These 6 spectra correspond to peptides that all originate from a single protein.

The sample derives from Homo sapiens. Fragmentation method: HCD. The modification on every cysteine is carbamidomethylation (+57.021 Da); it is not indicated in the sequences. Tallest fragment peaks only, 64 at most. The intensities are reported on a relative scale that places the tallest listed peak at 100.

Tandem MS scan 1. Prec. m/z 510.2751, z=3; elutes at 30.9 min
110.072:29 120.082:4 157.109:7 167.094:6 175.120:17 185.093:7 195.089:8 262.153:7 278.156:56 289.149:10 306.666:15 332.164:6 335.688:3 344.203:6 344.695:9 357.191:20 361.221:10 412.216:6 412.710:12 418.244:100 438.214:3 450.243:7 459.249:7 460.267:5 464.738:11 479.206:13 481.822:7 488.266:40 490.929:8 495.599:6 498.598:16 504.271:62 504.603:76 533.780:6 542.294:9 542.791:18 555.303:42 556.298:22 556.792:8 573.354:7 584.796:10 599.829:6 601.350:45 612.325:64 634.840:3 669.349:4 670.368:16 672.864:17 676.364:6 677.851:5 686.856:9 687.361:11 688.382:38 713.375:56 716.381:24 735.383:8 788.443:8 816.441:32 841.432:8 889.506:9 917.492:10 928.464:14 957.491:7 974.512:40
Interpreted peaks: 175.12 [y1 +R], 262.15 [y2 +S], 361.22 [y3 +V], 418.24 [y4 +G], 555.30 [y5 +H], 278.16 [y5 2+], 612.33 [y6 +G], 306.67 [y6 2+], 713.38 [y7 +T], 357.19 [y7 2+], 841.43 [y8 +Q], 928.46 [y9 +S], 464.74 [y9 2+], 686.86 [y13 2+], 488.27 [b4], 601.35 [b5 +L], 688.38 [b6 +S], 344.70 [b6 2+], 816.44 [b7 +Q], 917.49 [b8 +T], 459.25 [b8 2+], 974.51 [b9 +G], 584.80 [b11 2+ +HG], 677.85 [b13 2+ +VS], 157.11 [y1-H2O], 412.22 [y8-H2O 2+], 412.71 [y8-NH3 2+], 670.37 [b6-H2O], 335.69 [b6-H2O 2+], 450.24 [b8-H2O 2+], 957.49 [b9-NH3], 460.27 [a4], 573.35 [a5], 788.44 [a7], 504.27 [precursor-H2O 3+], 504.60 [precursor-NH3 3+], 167.09 [int(GH-CO)], 185.09 [int(PS)], 195.09 [int(GH)], 332.16 [int(PSF)], 110.07 [H immonium], 120.08 [F immonium], 687.36 [y13 2+ iso1]
Assignment: RPSFLSQTGHGVSR (0.99)

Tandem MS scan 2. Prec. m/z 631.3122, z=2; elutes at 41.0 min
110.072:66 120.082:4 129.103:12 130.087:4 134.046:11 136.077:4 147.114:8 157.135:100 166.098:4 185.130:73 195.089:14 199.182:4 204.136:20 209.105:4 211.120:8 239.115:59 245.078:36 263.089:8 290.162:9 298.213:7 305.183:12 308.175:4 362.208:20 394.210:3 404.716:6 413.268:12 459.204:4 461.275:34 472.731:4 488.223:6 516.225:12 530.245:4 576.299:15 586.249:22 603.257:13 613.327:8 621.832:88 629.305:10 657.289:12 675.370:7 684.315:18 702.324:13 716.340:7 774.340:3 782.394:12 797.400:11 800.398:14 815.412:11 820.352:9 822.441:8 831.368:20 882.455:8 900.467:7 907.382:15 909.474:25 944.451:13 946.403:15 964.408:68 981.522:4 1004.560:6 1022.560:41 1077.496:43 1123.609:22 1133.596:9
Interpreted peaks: 134.05 [y1 +D], 263.09 [y2 +E], 586.25 [y5 +HSV], 657.29 [y6 +A], 820.35 [y7 +Y], 907.38 [y8 +S], 964.41 [y9 +G], 1077.50 [y10 +L], 185.13 [b2 +AL], 298.21 [b3 +L], 900.47 [b9], 245.08 [y2-H2O], 946.40 [y9-H2O], 530.25 [y10-H2O 2+], 882.46 [b9-H2O], 981.52 [b10-H2O], 157.14 [a2], 209.11 [int(AH)], 459.20 [int(SYAH)], 110.07 [H immonium], 136.08 [Y immonium]
Assignment: ALLGSYAHSVED (0.99)

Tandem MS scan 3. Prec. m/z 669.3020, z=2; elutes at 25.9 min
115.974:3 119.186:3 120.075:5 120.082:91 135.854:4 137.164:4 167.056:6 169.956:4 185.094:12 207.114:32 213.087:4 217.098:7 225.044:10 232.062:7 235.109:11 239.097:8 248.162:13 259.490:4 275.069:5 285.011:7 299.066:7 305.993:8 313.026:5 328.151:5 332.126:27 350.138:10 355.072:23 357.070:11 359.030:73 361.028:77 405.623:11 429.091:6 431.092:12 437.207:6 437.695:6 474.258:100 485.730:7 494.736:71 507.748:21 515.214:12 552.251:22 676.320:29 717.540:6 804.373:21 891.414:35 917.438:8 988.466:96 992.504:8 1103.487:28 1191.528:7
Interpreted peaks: 248.16 [y2 +TK], 474.26 [y4 +PE], 676.32 [y6 +SD], 804.37 [y7 +Q], 891.41 [y8 +S], 988.47 [y9 +P], 494.74 [y9 2+], 1103.49 [y10 +D], 552.25 [y10 2+], 235.11 [b2 +FS], 350.14 [b3 +D], 437.21 [y8-H2O 2+], 437.70 [y8-NH3 2+], 485.73 [y9-H2O 2+], 217.10 [b2-H2O], 332.13 [b3-H2O], 207.11 [a2], 185.09 [int(PS)], 213.09 [int(DP)], 328.15 [int(PET)], 515.21 [int(PSQSD)], 120.08 [F immonium]
Assignment: FSDPSQSDPETK (0.99)

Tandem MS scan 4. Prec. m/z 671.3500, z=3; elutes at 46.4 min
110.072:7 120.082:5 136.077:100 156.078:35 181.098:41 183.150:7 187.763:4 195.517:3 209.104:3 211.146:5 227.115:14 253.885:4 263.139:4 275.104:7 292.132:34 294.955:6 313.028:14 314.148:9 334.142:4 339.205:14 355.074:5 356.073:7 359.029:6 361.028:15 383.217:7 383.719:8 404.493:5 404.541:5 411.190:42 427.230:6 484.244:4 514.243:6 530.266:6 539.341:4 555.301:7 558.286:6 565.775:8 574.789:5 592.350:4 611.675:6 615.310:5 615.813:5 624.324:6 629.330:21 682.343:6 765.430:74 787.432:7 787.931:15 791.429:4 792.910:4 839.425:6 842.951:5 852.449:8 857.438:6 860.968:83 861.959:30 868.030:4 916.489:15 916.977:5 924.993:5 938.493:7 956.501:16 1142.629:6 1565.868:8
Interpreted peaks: 156.08 [y1 +H], 227.12 [y2 +A], 314.15 [y3 +S], 427.23 [y4 +L], 555.30 [y5 +Q], 765.43 [y7 +PL], 383.22 [y7 2+], 787.43 [y15 2+], 860.97 [y16 2+ +F], 924.99 [y17 2+ +Q], 292.13 [b2 +YQ], 682.34 [b5 +FSR], 574.79 [b10 2+], 624.32 [b11 2+ +V], 209.10 [y2-H2O], 852.45 [y16-NH3 2+], 916.49 [y17-NH3 2+], 275.10 [b2-NH3], 565.78 [b10-H2O 2+], 615.31 [b11-H2O 2+], 615.81 [b11-NH3 2+], 183.15 [int(PL-CO)], 211.15 [int(PL)], 339.21 [int(PLQ)], 110.07 [H immonium], 120.08 [F immonium], 136.08 [Y immonium]
Assignment: YQFSRPGPQSVPLQLSAH (0.90)

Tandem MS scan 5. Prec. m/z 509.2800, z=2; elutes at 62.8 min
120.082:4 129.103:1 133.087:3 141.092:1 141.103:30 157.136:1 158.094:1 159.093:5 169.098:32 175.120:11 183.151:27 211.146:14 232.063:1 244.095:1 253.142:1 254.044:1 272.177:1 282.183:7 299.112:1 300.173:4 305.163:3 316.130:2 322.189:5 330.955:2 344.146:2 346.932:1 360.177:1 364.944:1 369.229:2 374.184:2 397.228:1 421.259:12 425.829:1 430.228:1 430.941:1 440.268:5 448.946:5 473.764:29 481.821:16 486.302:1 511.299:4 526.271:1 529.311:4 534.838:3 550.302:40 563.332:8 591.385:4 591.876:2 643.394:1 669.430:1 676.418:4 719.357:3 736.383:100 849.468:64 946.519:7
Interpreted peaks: 175.12 [y1 +R], 322.19 [y2 +F], 421.26 [y3 +V], 550.30 [y4 +E], 736.38 [y5 +W], 849.47 [y6 +L], 946.52 [y7 +P], 473.76 [y7 2+], 169.10 [b2 +AP], 282.18 [b3 +L], 158.09 [y1-NH3], 305.16 [y2-NH3], 719.36 [y5-NH3], 141.10 [a2], 183.15 [int(PL-CO)], 211.15 [int(PL)], 272.18 [int(LW-CO)], 300.17 [int(LW)], 316.13 [int(WE)], 397.23 [int(PLW)], 526.27 [int(PLWE)], 120.08 [F immonium], 159.09 [W immonium]
Assignment: APLWEVFR (0.90)

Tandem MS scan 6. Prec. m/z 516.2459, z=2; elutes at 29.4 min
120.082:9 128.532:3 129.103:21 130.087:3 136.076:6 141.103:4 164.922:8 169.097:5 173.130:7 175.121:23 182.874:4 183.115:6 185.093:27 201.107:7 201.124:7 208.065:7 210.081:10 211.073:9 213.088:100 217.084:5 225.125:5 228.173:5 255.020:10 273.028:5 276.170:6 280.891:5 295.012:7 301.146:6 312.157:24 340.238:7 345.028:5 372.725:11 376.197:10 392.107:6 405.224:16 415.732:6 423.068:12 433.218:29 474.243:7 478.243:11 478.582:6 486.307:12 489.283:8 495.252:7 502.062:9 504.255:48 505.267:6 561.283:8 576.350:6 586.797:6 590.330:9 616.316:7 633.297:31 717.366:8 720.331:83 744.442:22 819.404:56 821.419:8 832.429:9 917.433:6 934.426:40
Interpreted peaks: 175.12 [y1 +R], 376.20 [y4 +GSG], 433.22 [y5 +G], 504.26 [y6 +A], 633.30 [y7 +E], 720.33 [y8 +S], 819.40 [y9 +V], 934.43 [y10 +D], 213.09 [b2 +PD], 312.16 [b3 +V], 185.09 [a2], 217.08 [int(SE)]
Assignment: PDVSEAGGSGR (0.99)

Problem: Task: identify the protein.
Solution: F-BAR domain only protein 1 (FCHO1, O14526).

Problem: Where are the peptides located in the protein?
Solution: APLWEVFR (68-75), ALLGSYAHSVED (213-224), RPSFLSQTGHGVSR (600-613), FSDPSQSDPETK (697-708), YQFSRPGPQSVPLQLSAH (741-758), PDVSEAGGSGR (821-831).

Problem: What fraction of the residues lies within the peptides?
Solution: The peptides cover 75 of the 889 residues, i.e. 8%.